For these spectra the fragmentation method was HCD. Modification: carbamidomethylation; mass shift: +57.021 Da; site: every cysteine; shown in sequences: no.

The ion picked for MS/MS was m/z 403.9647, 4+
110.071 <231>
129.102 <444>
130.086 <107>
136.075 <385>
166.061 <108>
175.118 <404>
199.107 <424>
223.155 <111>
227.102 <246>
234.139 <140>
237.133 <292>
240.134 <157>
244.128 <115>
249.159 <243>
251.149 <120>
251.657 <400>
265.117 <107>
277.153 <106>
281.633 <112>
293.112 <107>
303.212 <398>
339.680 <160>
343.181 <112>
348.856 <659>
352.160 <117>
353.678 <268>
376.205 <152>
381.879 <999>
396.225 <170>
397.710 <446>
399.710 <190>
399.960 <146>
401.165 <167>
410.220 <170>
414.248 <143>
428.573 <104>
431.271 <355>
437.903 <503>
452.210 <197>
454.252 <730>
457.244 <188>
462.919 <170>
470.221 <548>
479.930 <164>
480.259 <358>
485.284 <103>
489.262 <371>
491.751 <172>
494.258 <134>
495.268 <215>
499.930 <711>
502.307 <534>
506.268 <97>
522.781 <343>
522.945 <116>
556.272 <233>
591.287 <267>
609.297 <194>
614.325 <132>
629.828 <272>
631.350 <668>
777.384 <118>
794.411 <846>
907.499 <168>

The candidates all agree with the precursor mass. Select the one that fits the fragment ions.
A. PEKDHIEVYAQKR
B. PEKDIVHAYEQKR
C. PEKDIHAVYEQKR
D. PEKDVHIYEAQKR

Pick D, PEKDVHIYEAQKR.

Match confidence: 0.99
Ions assigned:
381.879  y9^3+
794.411  y6
454.252  y7^2+
631.350  y5
348.856  y8^3+
470.221  b4
502.307  y4
397.710  y6^2+
199.107  a2
175.118  y1
251.657  y4^2+
303.212  y2
136.075  Imm-Y
431.271  y3
522.781  y8^2+
237.133  int(VH)
629.828  y10^2+
353.678  b6^2+
227.102  b2
249.159  int(IY-28)
556.272  b9^2+
110.071  Imm-H
452.210  b4-18
399.710  precursor-17^4+
491.751  b8^2+
462.919  y11^3+
410.220  b7^2+
907.499  y7
399.960  precursor-17^4+ isotope
414.248  y3-17
614.325  y5-17
251.149  int(HI)
777.384  y6-17
352.160  int(DVH)
244.128  int(KD)
223.155  int(HI-28)
265.117  int(YE-28)
293.112  int(YE)
277.153  int(IY)
485.284  y4-17